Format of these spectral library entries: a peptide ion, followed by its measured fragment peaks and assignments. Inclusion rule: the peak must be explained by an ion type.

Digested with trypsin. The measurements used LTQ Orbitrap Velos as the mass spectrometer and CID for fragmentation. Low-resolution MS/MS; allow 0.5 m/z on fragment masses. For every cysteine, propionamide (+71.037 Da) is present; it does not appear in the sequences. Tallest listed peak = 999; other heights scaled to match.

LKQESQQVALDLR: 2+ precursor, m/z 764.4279
288.2, 546 "y2"
370.3, 90 "b3"
403.3, 219 "y3"
516.4, 175 "y4"
587.4, 505 "y5"
588.5, 103 "y5 13C"
635.1, 290 "y11-H2O²⁺"
644.1, 110 "y11²⁺"
686.5, 228 "y6"
708.1, 298 "y12²⁺"
714.5, 69 "b6"
755.7, 277 "precursor-H2O²⁺"
814.5, 251 "y7"
842.5, 74 "b7"
924.5, 102 "b8-NH3"
941.6, 276 "b8"
942.6, 283 "y8"
943.7, 77 "y8 13C"
1029.6, 480 "y9"
1030.7, 196 "y9 13C"
1125.7, 199 "b10"
1126.7, 110 "b10 13C"
1158.7, 351 "y10"
1159.8, 231 "y10 13C"
1223.8, 89 "b11-NH3"
1240.7, 999 "b11"
1241.7, 467 "b11 13C"
1269.7, 159 "y11-NH3"
1270.9, 83 "y11-NH3 13C"
1286.7, 556 "y11"
1287.7, 253 "y11 13C"
Estimated confidence: 99%

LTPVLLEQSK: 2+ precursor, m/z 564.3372
187.1, 14 "a2"
215.1, 27 "b2"
457.4, 999 "y8²⁺"
491.3, 35 "y4"
524.4, 21 "b5"
555.4, 212 "precursor-H2O²⁺"
604.4, 36 "y5"
637.4, 35 "b6"
717.4, 46 "y6"
894.6, 11 "b8"
913.6, 194 "y8"
914.6, 64 "y8 13C"
Estimated confidence: 99%